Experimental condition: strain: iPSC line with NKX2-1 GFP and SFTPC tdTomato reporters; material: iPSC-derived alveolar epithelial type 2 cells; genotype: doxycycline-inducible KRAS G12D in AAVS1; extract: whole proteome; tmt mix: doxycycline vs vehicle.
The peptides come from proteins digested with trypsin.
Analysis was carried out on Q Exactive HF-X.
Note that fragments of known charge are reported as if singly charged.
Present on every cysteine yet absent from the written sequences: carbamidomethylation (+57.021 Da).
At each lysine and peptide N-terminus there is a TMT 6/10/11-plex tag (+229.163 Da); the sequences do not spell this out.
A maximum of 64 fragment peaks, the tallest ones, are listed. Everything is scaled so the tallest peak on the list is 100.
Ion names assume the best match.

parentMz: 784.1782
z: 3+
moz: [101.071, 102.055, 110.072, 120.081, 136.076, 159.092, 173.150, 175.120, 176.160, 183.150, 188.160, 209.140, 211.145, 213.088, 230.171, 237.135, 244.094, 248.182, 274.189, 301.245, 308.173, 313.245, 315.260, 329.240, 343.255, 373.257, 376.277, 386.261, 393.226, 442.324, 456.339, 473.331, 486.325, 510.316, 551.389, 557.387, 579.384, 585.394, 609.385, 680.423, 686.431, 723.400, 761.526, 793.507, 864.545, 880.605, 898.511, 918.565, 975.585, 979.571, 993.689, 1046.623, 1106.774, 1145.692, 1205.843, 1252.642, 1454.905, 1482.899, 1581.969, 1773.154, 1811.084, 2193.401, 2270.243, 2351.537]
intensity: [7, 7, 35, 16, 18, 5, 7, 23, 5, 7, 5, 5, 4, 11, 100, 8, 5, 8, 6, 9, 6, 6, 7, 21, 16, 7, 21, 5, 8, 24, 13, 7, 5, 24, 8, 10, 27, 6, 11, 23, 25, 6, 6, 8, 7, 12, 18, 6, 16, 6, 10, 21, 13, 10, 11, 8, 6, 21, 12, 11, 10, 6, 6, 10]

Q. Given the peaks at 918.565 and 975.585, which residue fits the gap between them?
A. Difference 57.020, in line with glycine (G) (residue mass 57.021).

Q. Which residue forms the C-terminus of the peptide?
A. Lysine, i.e. K.

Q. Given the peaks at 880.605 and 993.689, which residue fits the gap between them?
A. The match is leucine or isoleucine (L/I): gap 113.084, residue mass 113.084.

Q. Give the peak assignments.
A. 376.277 y1, 880.605 y3, 993.689 y4, 1106.774 y5, 1205.843 y6, 329.240 b1, 442.324 b2, 579.384 b3, 918.565 b6, 975.585 b7, 1046.623 b8, 1145.692 b9, 386.261 b5-H2O++, 301.245 a1, 551.389 a3, 102.055 Imm-E, 110.072 Imm-H, 120.081 Imm-F, 230.171 cleaved tag

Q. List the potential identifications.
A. VLHPLEGAVVIIFKK
Probability correct: 99%

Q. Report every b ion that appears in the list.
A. b1, b2, b3, b6, b7, b8 and b9.

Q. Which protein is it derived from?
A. CD166 antigen (ALCAM, Q13740), residues 176 to 190.

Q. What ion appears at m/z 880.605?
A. m/z 880.605 represents y3, namely the last 3 residues (FKK), charge 1+.

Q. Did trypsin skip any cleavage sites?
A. Missed cleavage count: 1; located after K14.